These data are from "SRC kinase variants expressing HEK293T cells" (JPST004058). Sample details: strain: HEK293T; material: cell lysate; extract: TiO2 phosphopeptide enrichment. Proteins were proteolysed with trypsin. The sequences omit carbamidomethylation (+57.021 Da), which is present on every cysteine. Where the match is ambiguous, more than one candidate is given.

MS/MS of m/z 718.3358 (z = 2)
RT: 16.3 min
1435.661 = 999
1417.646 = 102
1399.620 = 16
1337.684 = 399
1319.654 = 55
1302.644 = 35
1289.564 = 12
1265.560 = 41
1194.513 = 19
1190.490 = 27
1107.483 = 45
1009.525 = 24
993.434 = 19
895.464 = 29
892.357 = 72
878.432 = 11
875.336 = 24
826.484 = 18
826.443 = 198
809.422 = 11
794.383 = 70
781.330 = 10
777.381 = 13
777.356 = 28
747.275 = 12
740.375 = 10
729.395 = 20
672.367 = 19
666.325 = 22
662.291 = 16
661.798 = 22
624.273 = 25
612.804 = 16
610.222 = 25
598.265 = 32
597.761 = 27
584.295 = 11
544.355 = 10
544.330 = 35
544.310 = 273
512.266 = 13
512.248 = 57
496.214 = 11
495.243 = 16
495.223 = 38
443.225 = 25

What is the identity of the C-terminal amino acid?
That is lysine (K).

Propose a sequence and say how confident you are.
* LGASNS[+79.9663]PGQPNSVK | confident

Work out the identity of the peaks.
b5 at 443.225, b6-98 at 512.248, y5 at 544.310, y12-98(2+) at 584.295, y11(2+) at 597.761, y11(2+) iso1 at 598.265, b6 at 610.222, y13-98(2+) at 612.804, y12-18(2+) at 624.273, y13(2+) at 661.798, b8-98 at 666.325, y6 at 672.367, y7 at 729.395, b8-17 at 747.275, b9-98 at 794.383, y8-17 at 809.422, y8 at 826.443, b9-17 at 875.336, b9 at 892.357, y9-98 at 895.464, y9 at 993.434, y10-98 at 1009.525, y10 at 1107.483, b12 at 1190.490, y11 at 1194.513, y12 at 1265.560, b13 at 1289.564, parent at 1435.661

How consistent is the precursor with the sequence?
Calc. m/z 718.3325, error +4.6 ppm.

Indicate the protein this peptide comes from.
RNA-binding protein 25 (RBM25, P49756), residues 672 to 685.

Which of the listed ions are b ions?
b5, b6, b9, b12 and b13.

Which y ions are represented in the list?
y5, y6, y7, y8, y9, y10, y11, y12 and y13.